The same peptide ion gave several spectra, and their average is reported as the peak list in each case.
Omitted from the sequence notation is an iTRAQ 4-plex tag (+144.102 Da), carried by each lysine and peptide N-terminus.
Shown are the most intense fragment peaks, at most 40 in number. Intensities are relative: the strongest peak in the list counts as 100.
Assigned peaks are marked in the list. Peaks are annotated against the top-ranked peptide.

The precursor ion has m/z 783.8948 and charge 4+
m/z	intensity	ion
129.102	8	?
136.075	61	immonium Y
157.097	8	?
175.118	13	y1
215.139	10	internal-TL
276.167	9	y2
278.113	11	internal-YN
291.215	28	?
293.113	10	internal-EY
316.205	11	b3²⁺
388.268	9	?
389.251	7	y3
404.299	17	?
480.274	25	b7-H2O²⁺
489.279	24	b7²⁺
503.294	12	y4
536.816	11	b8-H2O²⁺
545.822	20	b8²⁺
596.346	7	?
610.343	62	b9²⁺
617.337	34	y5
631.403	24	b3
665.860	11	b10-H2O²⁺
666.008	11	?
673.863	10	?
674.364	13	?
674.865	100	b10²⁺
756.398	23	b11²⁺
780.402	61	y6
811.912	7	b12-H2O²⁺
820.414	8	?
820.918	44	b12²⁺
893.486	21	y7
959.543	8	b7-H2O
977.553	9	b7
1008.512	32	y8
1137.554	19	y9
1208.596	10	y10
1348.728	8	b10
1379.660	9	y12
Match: KVDTSGTLEEYELGNAEDIYNNLTR (99%)
Modified residues: only the fixed ones | Elemental formula: C129[13C]6H214N34[15N]2O49 | Bond coverage: 18 of 24 | Protein match: Serine-repeat antigen protein 6 (SERA6, Q9TY96) | Residues: 428-452 | Organism: Plasmodium falciparum | Stretches of unproven order: K1-D3, T4-T7, G14-N15

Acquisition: Derived from Plasmodium falciparum. The technique used to fragment the peptides was HCD.